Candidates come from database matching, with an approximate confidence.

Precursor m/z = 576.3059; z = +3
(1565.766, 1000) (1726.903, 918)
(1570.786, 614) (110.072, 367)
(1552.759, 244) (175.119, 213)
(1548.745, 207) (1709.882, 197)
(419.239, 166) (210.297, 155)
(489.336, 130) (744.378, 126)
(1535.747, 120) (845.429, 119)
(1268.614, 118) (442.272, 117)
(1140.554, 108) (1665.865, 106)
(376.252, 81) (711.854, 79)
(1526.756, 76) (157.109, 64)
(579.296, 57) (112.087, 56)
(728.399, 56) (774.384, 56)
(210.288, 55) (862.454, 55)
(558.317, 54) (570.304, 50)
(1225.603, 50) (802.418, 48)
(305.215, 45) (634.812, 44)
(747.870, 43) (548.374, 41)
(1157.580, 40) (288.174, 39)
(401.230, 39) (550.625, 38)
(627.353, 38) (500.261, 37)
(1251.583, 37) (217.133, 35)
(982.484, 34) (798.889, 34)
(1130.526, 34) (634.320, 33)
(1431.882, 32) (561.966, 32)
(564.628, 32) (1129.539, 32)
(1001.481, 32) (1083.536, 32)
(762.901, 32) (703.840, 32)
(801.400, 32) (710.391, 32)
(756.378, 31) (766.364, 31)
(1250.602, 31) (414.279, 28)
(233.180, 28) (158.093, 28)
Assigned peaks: imm(H) (110.072) | imm(R-NH3) (112.087) | y1-H2O (157.109) | y1-NH3 (158.093) | y1 (175.119) | y4(2+) (288.174) | tag ion (305.215) | y3-H2O (401.230) | a1 (414.279) | y3 (419.239) | b1 (442.272) | y8(2+) (500.261) | y4-NH3 (558.317) | precursor-H2O(3+) (570.304) | y10(2+) (579.296) | b3 (627.353) | y11-H2O(2+) (634.320) | y11-NH3(2+) (634.812) | b4-H2O (710.391) | b4 (728.399) | y6-NH3 (744.378) | y7-NH3 (845.429) | y7 (862.454) | y8-NH3 (982.484) | y9-NH3 (1083.536) | y10-NH3 (1140.554) | y10 (1157.580) | y11-NH3 (1268.614) | precursor (1726.903)
Peptide: [TMTpro]-HQGTHTGERPFR (prob. 0.99)
Molecular formula: C68[13C]7H116N24[15N]2O21
Monoisotopic mass: 1725.8984 Da
Mass error: -1.5 ppm
Bonds covered: 8 of 11
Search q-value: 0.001
Taxon: Python bivittatus

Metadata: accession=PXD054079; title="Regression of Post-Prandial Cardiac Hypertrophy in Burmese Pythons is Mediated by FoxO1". Sampled organism(s): Python bivittatus. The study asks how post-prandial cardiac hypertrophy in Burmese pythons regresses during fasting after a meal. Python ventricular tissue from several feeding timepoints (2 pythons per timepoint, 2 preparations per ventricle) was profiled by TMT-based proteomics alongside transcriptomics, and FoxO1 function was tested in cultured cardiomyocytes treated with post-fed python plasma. Sample conditions: material: heart ventricle tissue; mixed: pooled feeding timepoints (TMT multiplex). Protease: trypsin. The measurements were made on Q Exactive HF-X. Where isotope peaks gave a fragment's charge, it was converted to its singly charged m/z.